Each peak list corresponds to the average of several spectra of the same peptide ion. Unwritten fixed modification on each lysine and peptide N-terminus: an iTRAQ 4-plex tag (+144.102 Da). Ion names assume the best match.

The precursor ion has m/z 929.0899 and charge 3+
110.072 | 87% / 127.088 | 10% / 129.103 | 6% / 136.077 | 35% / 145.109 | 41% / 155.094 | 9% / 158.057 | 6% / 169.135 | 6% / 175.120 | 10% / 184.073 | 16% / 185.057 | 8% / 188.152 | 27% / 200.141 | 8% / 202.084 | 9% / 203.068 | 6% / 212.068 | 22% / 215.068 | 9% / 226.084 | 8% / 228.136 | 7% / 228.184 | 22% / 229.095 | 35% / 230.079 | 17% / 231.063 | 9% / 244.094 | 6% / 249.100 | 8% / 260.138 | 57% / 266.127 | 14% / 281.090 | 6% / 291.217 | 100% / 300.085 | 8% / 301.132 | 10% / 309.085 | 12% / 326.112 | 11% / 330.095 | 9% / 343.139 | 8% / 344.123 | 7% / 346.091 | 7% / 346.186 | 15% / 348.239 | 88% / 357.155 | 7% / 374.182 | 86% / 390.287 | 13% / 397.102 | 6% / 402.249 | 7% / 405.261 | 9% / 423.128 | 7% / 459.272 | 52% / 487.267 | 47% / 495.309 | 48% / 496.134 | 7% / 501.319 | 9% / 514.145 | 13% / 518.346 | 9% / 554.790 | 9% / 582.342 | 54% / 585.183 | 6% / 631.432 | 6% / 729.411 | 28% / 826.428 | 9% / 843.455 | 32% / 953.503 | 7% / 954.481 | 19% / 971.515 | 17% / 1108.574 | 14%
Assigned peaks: y1 = 291.22, y2 = 348.24, y3 = 495.31, y4 = 582.34, y5 = 729.41, y6 = 843.46, y7 = 971.52, y8 = 1108.57, y8²⁺ = 554.79, b1 = 260.14, b2 = 374.18, b3 = 487.27, y6-NH3 = 826.43, y7-H2O = 953.50, y7-NH3 = 954.48, b2-NH3 = 357.16, a2 = 346.19, a3 = 459.27, int NI-CO = 200.14, int ND-CO = 202.08, int NI = 228.14, int NN = 229.10, int ND = 230.08, int HQ = 266.13, int YH = 301.13, int NNN = 343.14, int NND = 344.12, imm. H = 110.07, imm. Y = 136.08, whole tag = 145.11
Candidate sequences:
- DNINNDNNNNNNYHQNFSFGK, probability 0.99
Calculated mass: 2784.2480 Da | Intensity explained: 74% | Bond coverage: 11 of 20 | Stretches of unproven order: N4-Y13

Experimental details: Material from Plasmodium falciparum was analysed. The data were collected using HCD fragmentation.